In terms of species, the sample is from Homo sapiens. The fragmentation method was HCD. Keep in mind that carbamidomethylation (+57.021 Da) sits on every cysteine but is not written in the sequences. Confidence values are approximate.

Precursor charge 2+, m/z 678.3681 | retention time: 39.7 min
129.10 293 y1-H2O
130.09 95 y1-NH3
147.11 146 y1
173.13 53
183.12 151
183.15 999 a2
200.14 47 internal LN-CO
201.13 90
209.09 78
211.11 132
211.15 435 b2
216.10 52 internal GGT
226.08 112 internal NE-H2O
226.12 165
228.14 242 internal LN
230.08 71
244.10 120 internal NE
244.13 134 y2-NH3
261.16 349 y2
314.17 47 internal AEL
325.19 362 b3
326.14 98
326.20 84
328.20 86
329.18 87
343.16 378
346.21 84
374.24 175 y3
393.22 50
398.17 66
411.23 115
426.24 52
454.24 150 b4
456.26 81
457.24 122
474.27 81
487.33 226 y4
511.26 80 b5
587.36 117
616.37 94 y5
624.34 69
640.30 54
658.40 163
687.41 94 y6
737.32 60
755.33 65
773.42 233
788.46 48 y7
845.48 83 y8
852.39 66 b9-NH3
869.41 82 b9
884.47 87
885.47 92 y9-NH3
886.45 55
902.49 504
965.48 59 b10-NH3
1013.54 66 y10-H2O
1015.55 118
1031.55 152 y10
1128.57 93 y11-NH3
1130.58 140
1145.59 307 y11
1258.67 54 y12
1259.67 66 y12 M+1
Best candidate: PLNEGGTAELLNK
Confidence: 99%
Elemental formula: C58H98N16O21
Precursor error: +9.1 ppm
Matched intensity: 59%
Bond coverage: 12 of 12
Source protein: Leucine zipper transcription factor-like protein 1 (LZTFL1, Q9NQ48)
Residues: 140-152
Taxon: Homo sapiens
Measured neutral mass: 1354.722 Da
Order not fixed by the main ion series: none